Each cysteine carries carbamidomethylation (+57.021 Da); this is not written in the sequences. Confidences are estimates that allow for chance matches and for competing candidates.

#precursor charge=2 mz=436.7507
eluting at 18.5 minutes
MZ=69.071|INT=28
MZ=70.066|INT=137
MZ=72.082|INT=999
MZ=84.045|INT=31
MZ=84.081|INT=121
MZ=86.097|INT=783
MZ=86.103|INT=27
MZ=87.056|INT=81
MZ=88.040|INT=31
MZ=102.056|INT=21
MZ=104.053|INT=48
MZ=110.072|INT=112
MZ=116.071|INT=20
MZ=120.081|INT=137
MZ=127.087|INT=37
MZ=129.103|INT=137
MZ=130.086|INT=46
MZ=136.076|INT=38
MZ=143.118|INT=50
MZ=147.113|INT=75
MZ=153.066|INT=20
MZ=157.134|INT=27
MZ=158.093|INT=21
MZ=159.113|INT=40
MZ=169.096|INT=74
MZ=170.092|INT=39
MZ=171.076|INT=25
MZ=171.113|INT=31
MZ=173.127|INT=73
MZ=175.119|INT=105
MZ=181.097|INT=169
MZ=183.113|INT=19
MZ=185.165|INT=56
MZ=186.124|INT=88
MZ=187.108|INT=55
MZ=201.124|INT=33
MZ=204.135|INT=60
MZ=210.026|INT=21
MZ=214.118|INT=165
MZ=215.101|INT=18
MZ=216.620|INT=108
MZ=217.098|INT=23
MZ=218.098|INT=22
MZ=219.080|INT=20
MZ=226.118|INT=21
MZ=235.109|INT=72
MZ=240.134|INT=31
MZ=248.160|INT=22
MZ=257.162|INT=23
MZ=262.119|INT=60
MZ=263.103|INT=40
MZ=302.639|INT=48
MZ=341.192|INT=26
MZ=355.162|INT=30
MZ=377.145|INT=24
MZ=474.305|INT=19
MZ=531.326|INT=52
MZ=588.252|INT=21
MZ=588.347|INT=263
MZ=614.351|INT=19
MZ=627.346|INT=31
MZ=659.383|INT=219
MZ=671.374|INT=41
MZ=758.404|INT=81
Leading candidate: GGVAGGSVLR
Certainty: 99%
Other candidates: none in contention
Calculated monoisotopic mass: 871.4876 Da
Matched intensity: 57%
Protein: protein-synthesizing GTPase (EmuJ_000490900, A0A068XYW2)
Species: Echinococcus multilocularis
Precursor neutral mass: 871.487 Da
Residues whose order the peaks leave open: G1-V3, S7-L9
Fragment assignments:
72.082 immonium V
86.097 immonium L/I
87.056 a2
143.118 internal-VA-28
158.093 y1-17
159.113 internal-SV-28
169.096 internal-SV-18
171.113 internal-VA
175.119 y1
186.124 a3
187.108 internal-SV
214.118 b3
257.162 y5-18(2+)
474.305 y4
531.326 y5
588.347 y6
659.383 y7

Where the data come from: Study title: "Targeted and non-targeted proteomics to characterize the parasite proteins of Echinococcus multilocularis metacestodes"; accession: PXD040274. The sample originates from Echinococcus multilocularis. Experimental condition: material: metacestode vesicle tissue; method: nanoLC C18, Q Exactive, data-dependent label-free. Enzyme used for proteolysis: trypsin. Spectra were acquired by HCD fragmentation.